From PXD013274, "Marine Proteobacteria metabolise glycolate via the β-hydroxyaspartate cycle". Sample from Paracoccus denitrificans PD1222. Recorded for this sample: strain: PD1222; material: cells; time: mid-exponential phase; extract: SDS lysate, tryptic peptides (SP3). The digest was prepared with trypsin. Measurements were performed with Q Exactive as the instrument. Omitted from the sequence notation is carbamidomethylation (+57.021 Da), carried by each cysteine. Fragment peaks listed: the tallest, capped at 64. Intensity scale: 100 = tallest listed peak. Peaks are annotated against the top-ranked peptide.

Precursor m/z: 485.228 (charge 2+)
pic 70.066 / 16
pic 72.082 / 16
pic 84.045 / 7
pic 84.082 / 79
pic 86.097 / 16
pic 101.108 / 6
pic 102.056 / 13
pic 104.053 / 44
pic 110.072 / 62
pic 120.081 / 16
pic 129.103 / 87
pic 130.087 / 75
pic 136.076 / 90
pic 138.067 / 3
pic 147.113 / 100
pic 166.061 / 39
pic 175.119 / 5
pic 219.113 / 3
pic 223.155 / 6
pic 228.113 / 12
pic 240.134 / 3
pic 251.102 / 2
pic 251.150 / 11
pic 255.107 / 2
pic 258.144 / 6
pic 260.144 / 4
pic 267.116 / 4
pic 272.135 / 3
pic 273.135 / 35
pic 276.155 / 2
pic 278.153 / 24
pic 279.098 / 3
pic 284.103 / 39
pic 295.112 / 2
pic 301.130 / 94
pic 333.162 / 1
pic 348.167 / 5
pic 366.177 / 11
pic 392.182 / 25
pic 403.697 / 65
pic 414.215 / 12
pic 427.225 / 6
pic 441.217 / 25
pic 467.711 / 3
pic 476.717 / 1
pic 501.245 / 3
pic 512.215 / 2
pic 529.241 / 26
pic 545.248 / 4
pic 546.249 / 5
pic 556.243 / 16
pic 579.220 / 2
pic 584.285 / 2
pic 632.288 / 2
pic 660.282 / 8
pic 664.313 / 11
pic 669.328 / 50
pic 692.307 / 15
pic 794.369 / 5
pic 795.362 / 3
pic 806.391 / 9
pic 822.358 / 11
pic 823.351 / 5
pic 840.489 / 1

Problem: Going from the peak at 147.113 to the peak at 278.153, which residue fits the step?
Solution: Gap of 131.040 observed, consistent with residue mass 131.040 for methionine (M).

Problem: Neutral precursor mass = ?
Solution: 968.441 Da, i.e. (m/z − 1.00728) × 2.

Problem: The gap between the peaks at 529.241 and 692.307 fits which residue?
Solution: The gap equals 163.066 and corresponds to tyrosine (Y), which has a residue mass of 163.063.

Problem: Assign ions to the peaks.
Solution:
m/z 147.113: y1
m/z 278.153: y2
m/z 441.217: y3
m/z 556.243: y4
m/z 669.328: y5
m/z 806.391: y6
m/z 403.697: y6²⁺
m/z 301.130: b2
m/z 414.215: b3
m/z 529.241: b4
m/z 692.307: b5
m/z 823.351: b6
m/z 129.103: y1-H2O
m/z 130.087: y1-NH3
m/z 260.144: y2-H2O
m/z 273.135: a2
m/z 501.245: a4
m/z 664.313: a5
m/z 476.717: parent-NH3²⁺
m/z 223.155: internal-HL-CO
m/z 251.102: internal-DY-CO
m/z 251.150: internal-HL
m/z 267.116: internal-YM-CO
m/z 279.098: internal-DY
m/z 295.112: internal-YM
m/z 366.177: internal-HLD
m/z 392.182: internal-LDY
m/z 84.082: imm. K-NH3
m/z 86.097: imm. L/I
m/z 101.108: imm. K
m/z 104.053: imm. M
m/z 110.072: imm. H
m/z 136.076: imm. Y

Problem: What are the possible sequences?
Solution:
1) YHLDYMK	firm

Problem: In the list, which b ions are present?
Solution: b2, b3, b4, b5 and b6.

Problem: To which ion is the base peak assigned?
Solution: m/z: 147.113 | Ion: y1 | Description: the last residue (K), charge 1+